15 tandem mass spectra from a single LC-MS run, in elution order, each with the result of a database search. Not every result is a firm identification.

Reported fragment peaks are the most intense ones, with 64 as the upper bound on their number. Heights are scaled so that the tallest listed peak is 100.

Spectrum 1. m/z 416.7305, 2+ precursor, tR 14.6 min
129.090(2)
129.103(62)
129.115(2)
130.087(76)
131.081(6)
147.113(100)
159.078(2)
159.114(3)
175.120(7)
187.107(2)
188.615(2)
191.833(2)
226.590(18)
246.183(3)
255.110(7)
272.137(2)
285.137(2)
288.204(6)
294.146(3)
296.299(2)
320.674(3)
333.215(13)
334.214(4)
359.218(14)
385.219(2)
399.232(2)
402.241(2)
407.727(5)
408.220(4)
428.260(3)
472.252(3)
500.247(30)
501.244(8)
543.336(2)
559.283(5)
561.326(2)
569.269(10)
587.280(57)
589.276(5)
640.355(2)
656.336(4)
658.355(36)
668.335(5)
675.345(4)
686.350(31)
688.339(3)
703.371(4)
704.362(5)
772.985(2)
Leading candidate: DRIDSVK - 0.85
Calculated monoisotopic mass: 831.4450 Da
Peak labels:
m/z 129.10: y1-H2O
m/z 129.12: immonium R
m/z 130.09: y1-NH3
m/z 147.11: y1
m/z 159.11: int. SV-CO
m/z 187.11: int. SV
m/z 246.18: y2
m/z 255.11: b2-NH3
m/z 272.14: b2
m/z 285.14: b5-H2O^2
m/z 294.15: b5^2
m/z 333.22: y3
m/z 359.22: y6^2
m/z 385.22: b3
m/z 407.73: prec-H2O^2
m/z 408.22: prec-NH3^2
m/z 472.25: a4
m/z 500.25: b4
m/z 559.28: a5
m/z 561.33: y5
m/z 569.27: b5-H2O
m/z 587.28: b5
m/z 658.36: a6
m/z 668.34: b6-H2O
m/z 686.35: b6

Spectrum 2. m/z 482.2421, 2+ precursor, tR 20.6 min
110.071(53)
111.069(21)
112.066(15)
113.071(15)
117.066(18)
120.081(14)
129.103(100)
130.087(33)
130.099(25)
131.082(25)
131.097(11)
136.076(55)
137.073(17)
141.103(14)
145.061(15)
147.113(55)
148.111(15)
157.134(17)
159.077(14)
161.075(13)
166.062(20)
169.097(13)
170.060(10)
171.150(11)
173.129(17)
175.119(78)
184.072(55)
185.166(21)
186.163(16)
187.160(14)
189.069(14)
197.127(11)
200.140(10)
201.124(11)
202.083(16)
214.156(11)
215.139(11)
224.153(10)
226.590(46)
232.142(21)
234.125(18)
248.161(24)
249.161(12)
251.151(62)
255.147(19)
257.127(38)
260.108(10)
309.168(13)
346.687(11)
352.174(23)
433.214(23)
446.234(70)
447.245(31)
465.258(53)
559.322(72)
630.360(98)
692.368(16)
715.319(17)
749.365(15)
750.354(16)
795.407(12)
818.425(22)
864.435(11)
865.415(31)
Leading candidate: GSGMALSSPR as its M+1 isotope - 0.99
Calculated monoisotopic mass: 961.4651 Da
Peak labels:
m/z 117.07: a2
m/z 145.06: b2
m/z 175.12: y1
m/z 184.07: b3-H2O
m/z 202.08: b3
m/z 255.15: y2-NH3
m/z 260.11: int. GMA
m/z 446.23: y4
m/z 559.32: y5
m/z 630.36: y6
m/z 818.43: y8

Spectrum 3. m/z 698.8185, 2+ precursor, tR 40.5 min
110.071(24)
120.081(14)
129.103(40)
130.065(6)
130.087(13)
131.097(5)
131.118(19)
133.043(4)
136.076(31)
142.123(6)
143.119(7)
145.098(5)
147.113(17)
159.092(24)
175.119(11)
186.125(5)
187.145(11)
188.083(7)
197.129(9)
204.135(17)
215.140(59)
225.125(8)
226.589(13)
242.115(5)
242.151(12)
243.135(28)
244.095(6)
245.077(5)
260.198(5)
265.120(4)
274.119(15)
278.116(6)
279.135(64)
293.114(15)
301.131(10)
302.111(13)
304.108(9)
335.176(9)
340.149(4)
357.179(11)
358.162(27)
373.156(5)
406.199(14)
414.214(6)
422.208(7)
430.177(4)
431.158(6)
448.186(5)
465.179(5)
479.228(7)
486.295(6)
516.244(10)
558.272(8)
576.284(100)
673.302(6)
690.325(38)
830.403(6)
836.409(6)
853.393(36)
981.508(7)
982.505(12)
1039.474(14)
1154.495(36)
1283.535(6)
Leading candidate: LQ(+0.98)DWYNPGSMGK - 0.95
Calculated monoisotopic mass: 1395.6129 Da
Peak labels:
m/z 129.10: y1-H2O
m/z 130.09: y1-NH3
m/z 136.08: immonium Y
m/z 147.11: y1
m/z 159.09: immonium W
m/z 186.13: y2-H2O
m/z 204.14: y2
m/z 215.14: a2
m/z 225.13: b2-H2O
m/z 242.12: int. PGS
m/z 243.14: b2
m/z 245.08: int. Q(+0.98)D
m/z 278.12: int. YN
m/z 335.18: y3
m/z 340.15: b3-H2O
m/z 358.16: b3
m/z 373.16: int. PGSM
m/z 422.21: y4
m/z 430.18: int. PGSMG
m/z 431.16: int. Q(+0.98)DW
m/z 465.18: int. DWY
m/z 479.23: y5
m/z 558.27: y6-H2O
m/z 576.28: y6
m/z 673.30: y7-NH3
m/z 690.33: y7
m/z 853.39: y8
m/z 1039.47: y9
m/z 1154.50: y10
m/z 1283.54: y11

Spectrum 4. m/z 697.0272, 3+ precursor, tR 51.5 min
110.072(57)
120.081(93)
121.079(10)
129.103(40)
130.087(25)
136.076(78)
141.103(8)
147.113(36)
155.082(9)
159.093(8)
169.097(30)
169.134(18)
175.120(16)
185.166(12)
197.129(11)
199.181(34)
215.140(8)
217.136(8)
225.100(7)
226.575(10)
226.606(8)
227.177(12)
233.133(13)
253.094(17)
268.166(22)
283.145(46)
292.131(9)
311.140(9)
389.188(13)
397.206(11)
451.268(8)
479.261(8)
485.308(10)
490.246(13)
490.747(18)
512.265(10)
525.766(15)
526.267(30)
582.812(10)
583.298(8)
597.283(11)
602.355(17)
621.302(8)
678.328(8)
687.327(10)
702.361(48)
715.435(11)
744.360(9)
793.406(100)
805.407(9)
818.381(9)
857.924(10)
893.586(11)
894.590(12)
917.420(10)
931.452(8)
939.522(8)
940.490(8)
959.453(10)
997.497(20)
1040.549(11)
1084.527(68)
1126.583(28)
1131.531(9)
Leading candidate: LIDHFGMAYTSHILDQVK as its M+1 isotope - 0.85
Calculated monoisotopic mass: 2087.0510 Da
Peak labels:
m/z 110.07: immonium H
m/z 120.08: immonium F
m/z 129.10: y1-H2O
m/z 130.09: y1-NH3
m/z 136.08: immonium Y
m/z 147.11: y1
m/z 199.18: a2
m/z 227.18: b2
m/z 451.27: a4
m/z 479.26: b4
m/z 602.36: y5
m/z 621.30: y16^3
m/z 687.33: b12^2
m/z 715.44: y6
m/z 805.41: y14^2
m/z 857.92: b15^2
m/z 931.45: y16^2
m/z 939.52: y8
m/z 1131.53: b10-H2O

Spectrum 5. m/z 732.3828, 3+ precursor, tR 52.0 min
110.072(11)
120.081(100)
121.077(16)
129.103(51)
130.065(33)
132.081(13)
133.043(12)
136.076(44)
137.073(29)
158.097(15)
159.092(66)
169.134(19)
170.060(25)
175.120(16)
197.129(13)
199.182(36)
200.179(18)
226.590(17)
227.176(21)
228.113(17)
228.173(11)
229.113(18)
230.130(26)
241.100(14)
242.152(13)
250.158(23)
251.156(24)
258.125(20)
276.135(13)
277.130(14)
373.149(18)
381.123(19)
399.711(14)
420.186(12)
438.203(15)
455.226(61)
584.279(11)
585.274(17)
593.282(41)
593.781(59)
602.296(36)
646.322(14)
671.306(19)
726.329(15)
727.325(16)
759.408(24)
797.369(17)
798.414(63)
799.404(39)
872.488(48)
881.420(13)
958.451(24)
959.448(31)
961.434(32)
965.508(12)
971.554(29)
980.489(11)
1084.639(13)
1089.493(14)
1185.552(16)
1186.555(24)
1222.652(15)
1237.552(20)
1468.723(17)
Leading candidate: WADIIKPGSVNTDPVFPN(-17.03)NK - 0.20; WADIIKPGSVNTDPVFPNN(-17.03)K - 0.20
Localization is not certain.
Peak labels (best match):
m/z 120.08: immonium F
m/z 129.10: y1-H2O
m/z 159.09: immonium W
m/z 228.11: y4^2
m/z 230.13: a2
m/z 258.13: b2
m/z 373.15: b3
m/z 399.71: y7^2
m/z 438.20: y4-NH3
m/z 455.23: y4
m/z 585.27: y5-NH3
m/z 602.30: y5
m/z 798.41: y7
m/z 1468.72: y14

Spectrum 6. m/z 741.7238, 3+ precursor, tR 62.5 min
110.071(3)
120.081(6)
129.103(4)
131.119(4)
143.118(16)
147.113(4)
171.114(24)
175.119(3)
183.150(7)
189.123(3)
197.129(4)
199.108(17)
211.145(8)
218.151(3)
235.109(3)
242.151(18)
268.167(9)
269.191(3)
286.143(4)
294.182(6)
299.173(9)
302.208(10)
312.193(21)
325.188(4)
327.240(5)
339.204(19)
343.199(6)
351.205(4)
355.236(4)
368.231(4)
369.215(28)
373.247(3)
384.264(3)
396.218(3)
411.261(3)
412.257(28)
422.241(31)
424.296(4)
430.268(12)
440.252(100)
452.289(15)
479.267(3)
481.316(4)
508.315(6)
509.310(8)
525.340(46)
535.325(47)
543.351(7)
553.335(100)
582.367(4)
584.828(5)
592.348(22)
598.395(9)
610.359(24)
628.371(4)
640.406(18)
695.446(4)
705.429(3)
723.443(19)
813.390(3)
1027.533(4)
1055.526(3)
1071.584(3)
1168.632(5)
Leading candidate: GLDFEDKLHPGGPFDPLGLAK - 0.80
Peak labels:
m/z 110.07: immonium H
m/z 120.08: immonium F
m/z 129.10: y1-H2O
m/z 143.12: a2
m/z 147.11: y1
m/z 171.11: b2
m/z 218.15: y2
m/z 286.14: b3
m/z 422.24: y8-NH3^2
m/z 479.27: y9^2
m/z 584.83: y12^2
m/z 598.40: y6
m/z 813.39: b15^2
m/z 1055.53: b9
m/z 1071.58: y11
m/z 1168.63: y12

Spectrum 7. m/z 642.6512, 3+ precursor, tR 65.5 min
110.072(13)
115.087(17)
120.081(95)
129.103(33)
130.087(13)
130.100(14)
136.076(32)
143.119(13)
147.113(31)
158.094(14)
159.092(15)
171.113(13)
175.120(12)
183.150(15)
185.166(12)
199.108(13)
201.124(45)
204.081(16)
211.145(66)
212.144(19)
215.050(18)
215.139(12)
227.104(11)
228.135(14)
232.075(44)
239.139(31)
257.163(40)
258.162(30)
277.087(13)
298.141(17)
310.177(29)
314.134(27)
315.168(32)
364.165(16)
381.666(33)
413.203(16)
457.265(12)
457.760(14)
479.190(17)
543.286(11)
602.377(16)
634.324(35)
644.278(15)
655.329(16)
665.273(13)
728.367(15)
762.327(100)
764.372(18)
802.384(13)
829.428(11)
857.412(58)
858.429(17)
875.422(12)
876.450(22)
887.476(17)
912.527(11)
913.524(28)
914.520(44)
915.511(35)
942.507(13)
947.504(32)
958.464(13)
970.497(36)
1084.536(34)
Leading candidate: EKDAGIFPEADVDLFMK as its M+1 isotope - 0.30
Peak labels:
m/z 120.08: immonium F
m/z 129.10: y1-H2O
m/z 130.09: y1-NH3
m/z 147.11: y1
m/z 858.43: b8

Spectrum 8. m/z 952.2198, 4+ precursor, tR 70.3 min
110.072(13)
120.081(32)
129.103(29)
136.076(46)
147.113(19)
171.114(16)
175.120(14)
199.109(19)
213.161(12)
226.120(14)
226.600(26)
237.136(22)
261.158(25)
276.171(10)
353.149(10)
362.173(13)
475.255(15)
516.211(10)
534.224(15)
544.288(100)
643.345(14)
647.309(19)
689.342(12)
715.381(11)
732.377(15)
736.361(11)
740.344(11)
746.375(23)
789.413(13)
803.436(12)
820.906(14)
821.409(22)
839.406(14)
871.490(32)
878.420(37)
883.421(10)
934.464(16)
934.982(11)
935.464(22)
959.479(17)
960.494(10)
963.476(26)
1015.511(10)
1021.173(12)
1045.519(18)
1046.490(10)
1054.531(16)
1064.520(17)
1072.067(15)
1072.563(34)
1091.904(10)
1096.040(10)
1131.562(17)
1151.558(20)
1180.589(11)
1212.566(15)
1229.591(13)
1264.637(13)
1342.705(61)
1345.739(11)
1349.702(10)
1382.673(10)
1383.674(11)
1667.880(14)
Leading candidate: GDPTYLVVENDKTLATYGIN(+0.98)AVC(+57.02)THLGC(+57.02)VVPWNK - 0.85
Calculated monoisotopic mass: 3804.8491 Da
Peak labels:
m/z 110.07: immonium H
m/z 129.10: y1-H2O
m/z 136.08: immonium Y
m/z 147.11: y1
m/z 261.16: y2
m/z 353.15: b4-H2O
m/z 362.17: int. PTY
m/z 475.26: int. PTYL
m/z 516.21: b5-H2O
m/z 534.22: b5
m/z 544.29: y4
m/z 647.31: b6
m/z 746.38: b7
m/z 820.91: y14^2
m/z 821.41: y14^2 13C
m/z 878.42: y15^2
m/z 959.48: y8
m/z 963.48: y17^2
m/z 1072.56: y9
m/z 1229.59: y22-NH3^2

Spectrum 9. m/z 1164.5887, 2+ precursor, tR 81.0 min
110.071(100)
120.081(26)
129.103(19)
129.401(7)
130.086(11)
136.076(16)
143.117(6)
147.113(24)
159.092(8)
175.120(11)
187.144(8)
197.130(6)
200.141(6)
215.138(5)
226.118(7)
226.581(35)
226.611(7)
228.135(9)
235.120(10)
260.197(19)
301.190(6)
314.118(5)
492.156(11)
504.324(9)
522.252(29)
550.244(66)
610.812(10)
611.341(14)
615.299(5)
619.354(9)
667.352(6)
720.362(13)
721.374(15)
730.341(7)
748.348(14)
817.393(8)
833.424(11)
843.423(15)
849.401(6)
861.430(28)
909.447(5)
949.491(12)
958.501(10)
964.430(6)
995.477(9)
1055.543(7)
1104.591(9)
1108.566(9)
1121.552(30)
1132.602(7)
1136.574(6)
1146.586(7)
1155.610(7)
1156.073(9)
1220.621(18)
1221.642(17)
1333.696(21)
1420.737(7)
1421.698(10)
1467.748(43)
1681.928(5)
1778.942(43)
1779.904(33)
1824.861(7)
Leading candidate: C(+39.99)VAVHPTLPYVLSSSDDMLIK - 0.70
Peak labels:
m/z 110.07: immonium H
m/z 129.10: y1-H2O
m/z 130.09: y1-NH3
m/z 136.08: immonium Y
m/z 147.11: y1
m/z 187.14: int. TL-CO
m/z 197.13: int. TL-H2O
m/z 215.14: int. TL
m/z 235.12: int. HP
m/z 260.20: y2
m/z 314.12: b3
m/z 504.32: y4
m/z 522.25: a5
m/z 550.24: b5
m/z 610.81: b11^2
m/z 619.35: y5
m/z 667.35: b12^2
m/z 730.34: b7-H2O
m/z 748.35: b7
m/z 843.42: b8-H2O
m/z 861.43: b8
m/z 949.49: y17-H2O^2
m/z 958.50: y17^2
m/z 995.48: y9
m/z 1108.57: y10
m/z 1121.55: b10
m/z 1156.07: prec-NH3^2
m/z 1220.62: b11
m/z 1333.70: b12
m/z 1420.74: b13
m/z 1467.75: y13
m/z 1778.94: y16
m/z 1824.86: b17

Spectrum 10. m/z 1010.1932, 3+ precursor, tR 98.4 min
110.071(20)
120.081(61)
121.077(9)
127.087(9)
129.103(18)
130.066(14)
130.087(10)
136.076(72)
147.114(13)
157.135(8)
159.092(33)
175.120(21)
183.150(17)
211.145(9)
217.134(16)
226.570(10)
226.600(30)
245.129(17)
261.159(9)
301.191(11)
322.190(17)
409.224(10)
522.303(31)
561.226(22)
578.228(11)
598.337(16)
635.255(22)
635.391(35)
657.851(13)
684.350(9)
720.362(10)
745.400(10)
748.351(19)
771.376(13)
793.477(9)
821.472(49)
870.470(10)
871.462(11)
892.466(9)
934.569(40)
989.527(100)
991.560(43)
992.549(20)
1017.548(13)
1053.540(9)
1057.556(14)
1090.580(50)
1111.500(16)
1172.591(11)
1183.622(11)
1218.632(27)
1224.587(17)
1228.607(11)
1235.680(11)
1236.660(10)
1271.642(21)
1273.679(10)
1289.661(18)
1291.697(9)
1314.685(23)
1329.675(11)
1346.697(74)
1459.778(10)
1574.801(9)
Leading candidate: IASHLLWLGPFM(+15.99)ADIGAQTPFFYIFR as its M+1 isotope - 0.98
Calculated monoisotopic mass: 3026.5517 Da
Peak labels:
m/z 110.07: immonium H
m/z 120.08: immonium F
m/z 136.08: immonium Y
m/z 157.14: a2
m/z 159.09: immonium W
m/z 175.12: y1
m/z 217.13: int. PF-CO
m/z 245.13: int. PF
m/z 261.16: int. IF
m/z 322.19: y2
m/z 409.22: b4
m/z 522.30: b5
m/z 578.23: int. PFM(+15.99)AD
m/z 598.34: y4
m/z 635.39: b6
m/z 745.40: y5
m/z 793.48: a7
m/z 821.47: b7
m/z 892.47: y6
m/z 934.57: b8
m/z 989.53: y7
m/z 991.56: b9
m/z 1090.58: y8
m/z 1218.63: y9
m/z 1235.68: b11
m/z 1271.64: y10-H2O
m/z 1289.66: y10
m/z 1329.68: y11-NH3
m/z 1346.70: y11
m/z 1459.78: y12
m/z 1574.80: y13

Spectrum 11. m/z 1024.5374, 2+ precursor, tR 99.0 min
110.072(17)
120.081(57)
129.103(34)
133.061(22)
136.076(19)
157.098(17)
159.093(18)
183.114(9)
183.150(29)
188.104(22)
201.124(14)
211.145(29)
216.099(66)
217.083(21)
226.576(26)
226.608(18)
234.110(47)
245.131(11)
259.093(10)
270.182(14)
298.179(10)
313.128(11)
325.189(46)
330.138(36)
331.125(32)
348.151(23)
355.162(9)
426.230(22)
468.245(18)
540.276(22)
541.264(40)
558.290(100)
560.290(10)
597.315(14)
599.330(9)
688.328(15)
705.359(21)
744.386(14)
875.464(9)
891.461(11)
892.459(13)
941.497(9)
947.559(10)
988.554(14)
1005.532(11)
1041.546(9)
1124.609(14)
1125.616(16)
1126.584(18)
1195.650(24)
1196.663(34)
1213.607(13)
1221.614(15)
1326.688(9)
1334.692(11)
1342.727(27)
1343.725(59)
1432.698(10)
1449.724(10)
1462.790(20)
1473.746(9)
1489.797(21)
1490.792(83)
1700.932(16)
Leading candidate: GVLSELFQ(+0.98)LHAFFPLNTN - 0.95
Calculated monoisotopic mass: 2047.0415 Da
Peak labels:
m/z 110.07: immonium H
m/z 120.08: immonium F
m/z 129.10: a2
m/z 133.06: y1
m/z 157.10: b2
m/z 183.11: int. LS-H2O
m/z 183.15: int. PL-CO
m/z 201.12: int. LS
m/z 211.15: int. PL
m/z 216.10: y2-H2O
m/z 217.08: y2-NH3
m/z 234.11: y2
m/z 245.13: int. FP
m/z 270.18: b3
m/z 325.19: int. PLN
m/z 330.14: y3-H2O
m/z 331.13: y3-NH3
m/z 348.15: y3
m/z 468.25: b5-H2O
m/z 540.28: y5-H2O
m/z 541.26: y5-NH3
m/z 558.29: y5
m/z 599.33: b6
m/z 688.33: y6-NH3
m/z 705.36: y6
m/z 875.46: b8
m/z 988.55: b9
m/z 1125.62: b10
m/z 1326.69: b12-NH3
m/z 1343.73: b12
m/z 1432.70: y12-NH3
m/z 1449.72: y12
m/z 1473.75: b13-NH3
m/z 1490.79: b13
m/z 1700.93: b15

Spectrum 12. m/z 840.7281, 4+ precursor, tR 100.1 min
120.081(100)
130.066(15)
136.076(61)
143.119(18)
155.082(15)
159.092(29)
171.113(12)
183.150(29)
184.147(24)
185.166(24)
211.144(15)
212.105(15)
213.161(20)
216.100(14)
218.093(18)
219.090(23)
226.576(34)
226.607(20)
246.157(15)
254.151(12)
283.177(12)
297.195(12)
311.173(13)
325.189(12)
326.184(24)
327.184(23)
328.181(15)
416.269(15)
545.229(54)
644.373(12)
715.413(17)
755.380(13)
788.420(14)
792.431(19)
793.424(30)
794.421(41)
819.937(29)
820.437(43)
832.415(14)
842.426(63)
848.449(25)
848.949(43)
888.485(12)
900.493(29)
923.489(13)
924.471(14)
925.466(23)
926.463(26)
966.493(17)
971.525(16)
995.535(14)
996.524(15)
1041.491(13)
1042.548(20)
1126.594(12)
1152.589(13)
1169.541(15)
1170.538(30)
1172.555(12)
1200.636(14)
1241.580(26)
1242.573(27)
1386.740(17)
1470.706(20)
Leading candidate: LVSAASVIAAGLAVGLASIGPGVGQGTAAGQAVEGIAR - 0.90
Calculated monoisotopic mass: 3358.8573 Da
Peak labels:
m/z 185.17: a2
m/z 213.16: b2
m/z 246.16: y2
m/z 416.27: y4
m/z 644.37: y6
m/z 715.41: y7
m/z 819.94: y18^2
m/z 820.44: y18^2 13C
m/z 848.45: y19^2
m/z 848.95: y19^2 13C
m/z 900.49: y9
m/z 971.53: y10
m/z 1126.59: y12-NH3
m/z 1200.64: y13

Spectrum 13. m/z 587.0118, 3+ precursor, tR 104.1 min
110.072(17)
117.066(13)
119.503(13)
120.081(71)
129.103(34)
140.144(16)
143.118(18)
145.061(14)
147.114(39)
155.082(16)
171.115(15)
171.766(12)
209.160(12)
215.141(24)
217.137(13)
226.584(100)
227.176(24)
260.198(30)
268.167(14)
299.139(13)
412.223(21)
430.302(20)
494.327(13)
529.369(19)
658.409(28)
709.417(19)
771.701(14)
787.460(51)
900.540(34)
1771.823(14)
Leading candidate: GSATIILAMLEEVGILK as its M+1 isotope - 0.99
Calculated monoisotopic mass: 1757.0009 Da
Peak labels:
m/z 117.07: a2
m/z 129.10: y1-H2O
m/z 143.12: int. GI-CO
m/z 145.06: b2
m/z 147.11: y1
m/z 171.12: int. GI
m/z 215.14: int. TI
m/z 227.18: int. II
m/z 260.20: y2
m/z 299.14: b4-H2O
m/z 412.22: b5-H2O
m/z 430.30: y4
m/z 529.37: y5
m/z 658.41: y6
m/z 709.42: b8-H2O
m/z 787.46: y7
m/z 900.54: y8

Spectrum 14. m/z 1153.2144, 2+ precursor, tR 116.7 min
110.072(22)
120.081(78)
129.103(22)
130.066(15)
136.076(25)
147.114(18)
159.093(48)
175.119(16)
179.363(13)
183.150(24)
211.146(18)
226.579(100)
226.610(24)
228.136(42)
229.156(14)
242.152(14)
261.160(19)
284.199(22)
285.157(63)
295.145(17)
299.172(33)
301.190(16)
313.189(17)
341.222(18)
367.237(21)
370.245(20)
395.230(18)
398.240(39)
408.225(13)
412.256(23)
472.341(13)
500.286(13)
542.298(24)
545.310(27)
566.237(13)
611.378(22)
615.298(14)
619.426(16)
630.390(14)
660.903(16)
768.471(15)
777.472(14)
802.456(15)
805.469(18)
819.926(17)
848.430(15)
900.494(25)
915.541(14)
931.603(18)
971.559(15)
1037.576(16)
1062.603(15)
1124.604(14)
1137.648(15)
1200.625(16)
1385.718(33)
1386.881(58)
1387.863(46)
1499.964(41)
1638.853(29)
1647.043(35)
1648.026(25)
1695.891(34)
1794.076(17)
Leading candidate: VQGLLFFLGSVVLAQIFLVLK as its M+1 isotope - 0.99
Calculated monoisotopic mass: 2303.4021 Da
Peak labels:
m/z 120.08: immonium F
m/z 129.10: y1-H2O
m/z 147.11: y1
m/z 228.14: b2
m/z 284.20: int. GLL
m/z 285.16: b3
m/z 299.17: int. QGL
m/z 313.19: int. LAQ
m/z 370.25: a4
m/z 398.24: b4
m/z 412.26: int. QGLL
m/z 619.43: y5
m/z 777.47: a7
m/z 805.47: b7
m/z 931.60: y8
m/z 1062.60: b10
m/z 1386.88: y13
m/z 1499.96: y14
m/z 1647.04: y15

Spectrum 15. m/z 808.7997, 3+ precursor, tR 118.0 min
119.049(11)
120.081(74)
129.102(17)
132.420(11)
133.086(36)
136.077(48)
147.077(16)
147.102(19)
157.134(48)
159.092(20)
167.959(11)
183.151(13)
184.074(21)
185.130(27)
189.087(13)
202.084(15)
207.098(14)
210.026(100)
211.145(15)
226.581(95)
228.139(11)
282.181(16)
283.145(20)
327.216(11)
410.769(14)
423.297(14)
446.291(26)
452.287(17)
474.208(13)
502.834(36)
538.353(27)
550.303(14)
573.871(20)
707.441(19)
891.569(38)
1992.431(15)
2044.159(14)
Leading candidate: ALPIGIAVGVLALAALYFYVNSTS as its M+1 isotope - 0.55
Peak labels:
m/z 120.08: immonium F
m/z 136.08: immonium Y
m/z 157.13: a2
m/z 185.13: b2
m/z 189.09: y2-H2O
m/z 207.10: y2
m/z 282.18: b3
m/z 452.29: b5
m/z 891.57: b10

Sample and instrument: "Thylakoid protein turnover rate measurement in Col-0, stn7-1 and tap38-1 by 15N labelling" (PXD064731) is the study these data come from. The specimen is from Arabidopsis thaliana. The study asks how state transitions affect thylakoid protein turnover in Arabidopsis. In vivo 15N labelling was used to measure turnover rates in wild type Col-0 and in stn7-1 and tap38-1 knockout mutants, which are locked in State I and State II respectively. Only two wild-type runs, at labelling time points T0 and T1, are present here. Sample details: strain: Col-0; genotype: wild type; treatment: 15N metabolic labelling. The peptides come from proteins digested with trypsin. The instrument in this experiment was Orbitrap Exploris 240; ions were fragmented by HCD.